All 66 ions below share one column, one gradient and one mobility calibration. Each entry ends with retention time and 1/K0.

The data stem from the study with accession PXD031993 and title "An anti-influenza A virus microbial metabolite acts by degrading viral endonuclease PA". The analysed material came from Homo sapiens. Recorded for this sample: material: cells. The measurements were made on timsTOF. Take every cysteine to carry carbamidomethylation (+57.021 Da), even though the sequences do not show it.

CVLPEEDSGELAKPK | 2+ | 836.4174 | 28.9 min | 1.110
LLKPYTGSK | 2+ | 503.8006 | 12.8 min | 0.901
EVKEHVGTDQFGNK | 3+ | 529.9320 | 10.3 min | 0.797
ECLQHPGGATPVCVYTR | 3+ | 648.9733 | 29.6 min | 0.865
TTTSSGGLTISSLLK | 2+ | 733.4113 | 62.9 min | 1.041
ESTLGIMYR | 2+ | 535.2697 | 40.2 min | 0.875
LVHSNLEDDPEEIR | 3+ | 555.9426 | 26.7 min | 0.852
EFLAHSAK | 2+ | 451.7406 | 10.0 min | 0.825
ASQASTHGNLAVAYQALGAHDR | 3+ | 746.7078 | 34.6 min | 1.033
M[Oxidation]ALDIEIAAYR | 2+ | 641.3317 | 55.6 min | 0.945
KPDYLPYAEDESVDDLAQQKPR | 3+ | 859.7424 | 44.3 min | 1.085
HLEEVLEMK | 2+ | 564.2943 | 32.7 min | 0.931
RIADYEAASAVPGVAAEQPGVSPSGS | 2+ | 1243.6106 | 48.1 min | 1.303
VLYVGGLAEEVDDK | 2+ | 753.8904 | 55.0 min | 1.042
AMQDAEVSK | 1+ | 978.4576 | 8.4 min | 1.083
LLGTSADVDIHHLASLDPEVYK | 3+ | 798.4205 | 64.1 min | 0.997
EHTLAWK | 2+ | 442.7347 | 16.6 min | 0.787
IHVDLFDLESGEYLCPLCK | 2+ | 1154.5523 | 80.3 min | 1.273
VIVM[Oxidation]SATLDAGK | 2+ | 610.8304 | 27.7 min | 0.925
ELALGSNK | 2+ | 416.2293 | 15.9 min | 0.761
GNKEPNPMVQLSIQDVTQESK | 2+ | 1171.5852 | 52.8 min | 1.273
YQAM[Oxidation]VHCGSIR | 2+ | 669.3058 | 11.2 min | 0.965
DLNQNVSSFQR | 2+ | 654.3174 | 28.2 min | 0.937
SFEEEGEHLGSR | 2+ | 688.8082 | 18.2 min | 0.997
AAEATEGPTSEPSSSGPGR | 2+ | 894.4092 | 41.1 min | 1.101
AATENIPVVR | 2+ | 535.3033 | 28.6 min | 0.847
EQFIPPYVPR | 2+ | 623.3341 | 54.6 min | 0.923
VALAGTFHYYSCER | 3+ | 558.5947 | 39.9 min | 0.843
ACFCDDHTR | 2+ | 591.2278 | 7.9 min | 0.897
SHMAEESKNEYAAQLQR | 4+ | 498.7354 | 15.4 min | 0.805
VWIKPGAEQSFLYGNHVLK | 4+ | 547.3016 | 53.4 min | 0.894
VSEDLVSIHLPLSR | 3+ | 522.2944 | 62.5 min | 0.797
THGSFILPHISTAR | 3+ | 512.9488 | 38.3 min | 0.836
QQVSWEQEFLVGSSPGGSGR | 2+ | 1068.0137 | 64.7 min | 1.200
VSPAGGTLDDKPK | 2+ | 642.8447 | 10.4 min | 0.996
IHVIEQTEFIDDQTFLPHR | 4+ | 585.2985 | 59.4 min | 0.830
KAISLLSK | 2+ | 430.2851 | 20.4 min | 0.802
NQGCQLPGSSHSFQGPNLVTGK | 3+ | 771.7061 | 39.0 min | 0.902
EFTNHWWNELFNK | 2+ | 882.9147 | 73.8 min | 1.096
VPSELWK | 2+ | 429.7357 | 34.3 min | 0.767
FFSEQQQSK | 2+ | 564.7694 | 14.8 min | 0.892
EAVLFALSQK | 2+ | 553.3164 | 55.4 min | 0.896
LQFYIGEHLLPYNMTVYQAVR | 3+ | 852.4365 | 80.6 min | 0.960
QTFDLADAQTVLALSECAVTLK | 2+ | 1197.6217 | 88.3 min | 1.343
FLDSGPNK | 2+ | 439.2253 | 15.1 min | 0.786
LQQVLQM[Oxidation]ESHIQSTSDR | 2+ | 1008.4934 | 24.1 min | 1.214
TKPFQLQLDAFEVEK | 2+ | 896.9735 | 64.1 min | 1.132
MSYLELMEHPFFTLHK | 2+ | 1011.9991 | 79.4 min | 1.213
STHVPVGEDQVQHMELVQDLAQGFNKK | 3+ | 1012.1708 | 60.0 min | 1.203
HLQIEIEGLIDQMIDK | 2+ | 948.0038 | 84.4 min | 1.151
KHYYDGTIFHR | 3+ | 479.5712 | 18.6 min | 0.787
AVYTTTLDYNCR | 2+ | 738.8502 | 34.4 min | 1.015
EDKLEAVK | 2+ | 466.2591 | 9.1 min | 0.864
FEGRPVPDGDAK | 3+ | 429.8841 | 12.0 min | 0.792
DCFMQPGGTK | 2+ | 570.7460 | 22.3 min | 0.898
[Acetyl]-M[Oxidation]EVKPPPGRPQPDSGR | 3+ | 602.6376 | 14.1 min | 0.877
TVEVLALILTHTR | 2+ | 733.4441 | 79.3 min | 1.074
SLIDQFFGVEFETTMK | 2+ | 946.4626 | 88.9 min | 1.149
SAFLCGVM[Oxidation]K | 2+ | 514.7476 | 30.4 min | 0.855
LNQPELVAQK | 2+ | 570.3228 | 24.4 min | 0.900
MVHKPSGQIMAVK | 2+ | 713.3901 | 14.5 min | 1.012
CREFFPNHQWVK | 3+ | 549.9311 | 32.6 min | 0.843
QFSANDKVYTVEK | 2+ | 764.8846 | 22.4 min | 1.031
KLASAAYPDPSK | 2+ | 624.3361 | 14.4 min | 0.953
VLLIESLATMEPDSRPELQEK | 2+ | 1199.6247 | 72.3 min | 1.351
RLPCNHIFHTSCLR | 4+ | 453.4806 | 21.2 min | 0.830